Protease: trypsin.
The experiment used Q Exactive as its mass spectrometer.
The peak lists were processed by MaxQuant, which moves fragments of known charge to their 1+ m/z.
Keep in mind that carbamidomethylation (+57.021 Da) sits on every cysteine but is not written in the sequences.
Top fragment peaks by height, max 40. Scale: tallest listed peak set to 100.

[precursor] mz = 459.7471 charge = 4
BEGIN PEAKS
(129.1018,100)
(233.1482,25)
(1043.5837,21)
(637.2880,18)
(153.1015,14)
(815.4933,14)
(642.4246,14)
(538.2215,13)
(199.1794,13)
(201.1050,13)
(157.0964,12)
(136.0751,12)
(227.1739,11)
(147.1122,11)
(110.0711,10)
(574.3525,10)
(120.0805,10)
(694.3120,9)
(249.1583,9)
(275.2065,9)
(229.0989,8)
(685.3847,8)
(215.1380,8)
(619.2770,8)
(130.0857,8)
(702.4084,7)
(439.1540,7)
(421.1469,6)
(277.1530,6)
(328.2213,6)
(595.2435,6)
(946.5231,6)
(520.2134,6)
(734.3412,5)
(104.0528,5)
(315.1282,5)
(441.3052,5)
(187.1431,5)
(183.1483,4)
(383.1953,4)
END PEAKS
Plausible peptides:
#1 GVEGHDVVPMLQKALDK [99%]
Modifications: none; Calculated monoisotopic mass: 1834.9611 Da; Share of listed intensity explained: 53%; Observed mass: 1834.959 Da; Order taken from the database: G1-V2, E3-D6, P9-M10, K13-D16
What each peak is:
m/z 147.1122: y1 +K
m/z 574.3525: y5
m/z 702.4084: y6 +Q
m/z 815.4933: y7 +L
m/z 1043.5837: y9 +PM
m/z 157.0964: b2 +GV
m/z 595.2435: b6
m/z 694.3120: b7 +V
m/z 130.0857: y1-NH3
m/z 685.3847: y6-NH3
m/z 129.1018: a2
m/z 201.1050: int(PM-CO)
m/z 229.0989: int(PM)
m/z 439.1540: int(EGHD)
m/z 104.0528: imm. M
m/z 110.0711: imm. H